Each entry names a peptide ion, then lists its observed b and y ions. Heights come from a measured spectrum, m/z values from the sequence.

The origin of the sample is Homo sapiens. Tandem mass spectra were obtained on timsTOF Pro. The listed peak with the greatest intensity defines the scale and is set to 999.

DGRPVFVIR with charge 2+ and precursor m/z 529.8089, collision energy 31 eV
329.16 503 b(3)
525.28 206 b(5)
534.34 496 y(4)
633.41 328 y(5)
672.35 404 b(6)
730.46 999 y(6)
771.41 84 b(7)
884.50 412 b(8)

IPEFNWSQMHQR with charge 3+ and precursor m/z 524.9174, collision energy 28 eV
286.14 614 y(4)²⁺
303.18 521 y(2)
340.19 371 b(3)
393.69 585 y(6)²⁺
440.24 949 y(3)
486.73 492 y(7)²⁺
487.26 357 b(4)
543.75 514 y(8)²⁺
571.28 678 y(4)
601.30 228 b(5)
617.28 999 y(9)²⁺
681.80 970 y(10)²⁺
699.34 557 y(5)
730.33 635 y(11)²⁺
786.37 507 y(6)
787.38 200 b(6)
972.45 457 y(7)
1086.49 164 y(8)
1233.56 492 y(9)
1362.60 314 y(10)

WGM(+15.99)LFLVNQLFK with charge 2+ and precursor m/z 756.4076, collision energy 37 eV
244.11 188 b(2)
294.18 381 y(2)
391.14 999 b(3)
407.27 414 y(3)
504.23 473 b(4)
535.32 526 y(4)
649.37 790 y(5)
651.30 258 b(5)
748.44 473 y(6)
764.38 483 b(6)
861.52 677 y(7)
863.45 64 b(7)
1008.59 301 y(8)
1105.55 113 b(9)
1121.67 258 y(9)
1218.63 242 b(10)
1268.71 64 y(10)
1325.73 145 y(11)

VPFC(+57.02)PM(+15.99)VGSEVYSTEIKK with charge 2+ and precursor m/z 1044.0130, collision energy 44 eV
275.21 621 y(2)
344.20 999 b(3)
388.29 644 y(3)
504.23 533 b(4)
517.33 466 y(4)
601.28 544 b(5)
618.38 500 y(5)
705.41 599 y(6)
748.32 111 b(6)
847.38 677 b(7)
868.48 621 y(7)
1096.59 377 y(9)
1240.64 744 y(11)
1583.80 111 y(14)

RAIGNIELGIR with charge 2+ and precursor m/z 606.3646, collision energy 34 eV
288.20 544 y(2)
341.23 508 b(3)
345.22 401 y(3)
398.25 598 b(4)
458.31 330 y(4)
512.29 473 b(5)
587.35 330 y(5)
625.38 999 b(6)
700.44 107 y(6)
754.42 410 b(7)
814.48 214 y(7)
867.50 446 b(8)
871.50 945 y(8)
924.53 714 b(9)
984.58 196 y(9)
1037.61 98 b(10)
1055.62 312 y(10)

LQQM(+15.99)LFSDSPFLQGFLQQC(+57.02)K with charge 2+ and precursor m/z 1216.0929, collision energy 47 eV
242.15 539 b(2)
370.21 669 b(3)
435.20 639 y(3)
517.24 290 b(4)
563.26 859 y(4)
676.34 440 y(5)
777.40 410 b(6)
864.43 110 b(7)
880.43 350 y(7)
979.46 609 b(8)
1163.54 999 b(10)

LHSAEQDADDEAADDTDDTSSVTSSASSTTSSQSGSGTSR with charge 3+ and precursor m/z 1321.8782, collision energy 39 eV
251.15 534 b(2)
262.15 693 y(2)
420.22 999 y(4)
507.25 488 y(5)
564.27 693 y(6)
651.31 647 y(7)
779.36 318 y(8)
852.38 726 b(8)
866.40 238 y(9)
953.43 613 y(10)
1025.46 295 y(22)²⁺
1054.48 704 y(11)
1144.95 465 b(22)²⁺
1155.52 148 y(12)
1282.52 874 b(12)
1318.02 443 b(26)²⁺
1341.56 818 y(28)²⁺
1353.56 261 b(13)
1455.58 601 b(29)²⁺
1499.11 431 y(31)²⁺
1506.10 488 b(30)²⁺
1675.74 670 y(18)

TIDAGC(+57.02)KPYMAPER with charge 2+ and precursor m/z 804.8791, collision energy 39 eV
330.17 181 b(3)
401.20 137 b(4)
401.21 999 y(3)
472.25 200 y(4)
603.29 262 y(5)
618.26 81 b(6)
746.35 200 b(7)
766.36 75 y(6)
863.41 468 y(7)
991.50 256 y(8)
1137.51 500 b(10)
1151.53 293 y(9)
1394.62 62 y(12)
1507.70 375 y(13)

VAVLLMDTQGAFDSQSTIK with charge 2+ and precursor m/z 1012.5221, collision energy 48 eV
260.20 339 y(2)
270.18 409 b(3)
361.24 280 y(3)
383.27 999 b(4)
448.28 304 y(4)
496.35 473 b(5)
576.34 614 y(5)
627.39 275 b(6)
663.37 339 y(6)
742.42 397 b(7)
778.39 58 y(7)
843.46 415 b(8)
925.46 240 y(8)
996.50 70 y(9)
1028.54 257 b(10)
1053.52 374 y(10)
1099.58 456 b(11)
1181.58 356 y(11)
1282.63 280 y(12)
1397.65 193 y(13)
1528.69 269 y(14)
1641.78 240 y(15)

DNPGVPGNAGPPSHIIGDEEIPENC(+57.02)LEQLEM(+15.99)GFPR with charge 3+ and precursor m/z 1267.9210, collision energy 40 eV
384.15 753 b(4)
476.26 999 y(4)
483.22 680 b(5)
580.27 622 b(6)
752.34 811 y(6)
868.39 898 y(14)²⁺
1033.99 898 b(21)²⁺
1526.21 782 y(27)²⁺

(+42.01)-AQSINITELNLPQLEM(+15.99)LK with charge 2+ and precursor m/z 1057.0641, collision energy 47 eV
242.11 389 b(2)
260.20 317 y(2)
329.15 412 b(3)
407.23 325 y(3)
442.23 999 b(4)
536.27 301 y(4)
556.27 396 b(5)
649.36 278 y(5)
669.36 777 b(6)
770.40 602 b(7)
874.47 460 y(7)
899.45 103 b(8)
987.55 206 y(8)
1012.53 357 b(9)
1101.60 262 y(9)
1214.68 159 y(10)
1239.66 579 b(11)
1343.72 182 y(11)
1444.77 182 y(12)
1557.86 79 y(13)
1671.90 87 y(14)

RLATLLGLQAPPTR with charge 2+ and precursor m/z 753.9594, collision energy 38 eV
470.27 545 y(4)
541.31 681 y(5)
668.45 999 b(6)
669.37 318 y(6)
725.47 348 b(7)
838.55 182 b(8)
839.47 726 y(8)
952.56 394 y(9)
966.61 469 b(9)
1037.65 530 b(10)
1166.69 348 y(11)
1237.73 515 y(12)